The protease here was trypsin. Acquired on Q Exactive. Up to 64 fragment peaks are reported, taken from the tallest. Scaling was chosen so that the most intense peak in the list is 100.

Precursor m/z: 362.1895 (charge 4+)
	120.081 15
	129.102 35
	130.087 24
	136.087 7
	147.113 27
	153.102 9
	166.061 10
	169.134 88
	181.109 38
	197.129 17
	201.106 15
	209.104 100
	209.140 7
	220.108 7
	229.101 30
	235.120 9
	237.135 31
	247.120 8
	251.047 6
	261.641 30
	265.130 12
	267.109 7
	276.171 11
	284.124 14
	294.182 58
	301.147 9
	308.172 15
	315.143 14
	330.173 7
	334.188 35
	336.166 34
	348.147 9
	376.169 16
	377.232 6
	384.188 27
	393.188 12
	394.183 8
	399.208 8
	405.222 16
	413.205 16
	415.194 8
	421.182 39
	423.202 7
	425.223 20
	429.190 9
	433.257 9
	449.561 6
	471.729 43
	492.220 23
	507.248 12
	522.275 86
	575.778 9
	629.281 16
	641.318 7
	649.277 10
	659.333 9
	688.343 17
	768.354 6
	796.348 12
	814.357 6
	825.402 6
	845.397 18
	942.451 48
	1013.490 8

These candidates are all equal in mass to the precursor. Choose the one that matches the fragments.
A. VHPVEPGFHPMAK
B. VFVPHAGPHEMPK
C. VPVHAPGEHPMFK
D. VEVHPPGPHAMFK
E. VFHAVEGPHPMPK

The answer is VPVHAPGEHPMFK, option C.

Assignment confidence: 99%
Interpreted peaks:
- 120.081: imm. F
- 129.102: y1-18
- 130.087: y1-17
- 147.113: y1
- 169.134: a2
- 181.109: int(HA-28)
- 197.129: b2
- 201.106: int(PM-28)
- 209.104: int(HA)
- 209.140: int(VH-28)
- 229.101: int(PM)
- 235.120: int(HP)
- 237.135: int(VH)
- 261.641: y4^2
- 267.109: int(EH)
- 276.171: y2-18
- 284.124: int(PGE)
- 294.182: y2
- 308.172: int(VHA)
- 330.173: y5^2
- 334.188: int(PVH)
- 376.169: int(PMF)
- 384.188: y10^3
- 405.222: int(PVHA)
- 421.182: int(PGEH)
- 423.202: y7^2
- 425.223: y3
- 433.257: b4
- 449.561: y12^3
- 471.729: y8^2
- 507.248: y9^2
- 522.275: y4
- 575.778: y10^2
- 641.318: b12-18^2
- 649.277: int(PGEHPM)
- 659.333: y5
- 845.397: y7
- 942.451: y8
- 1013.490: y9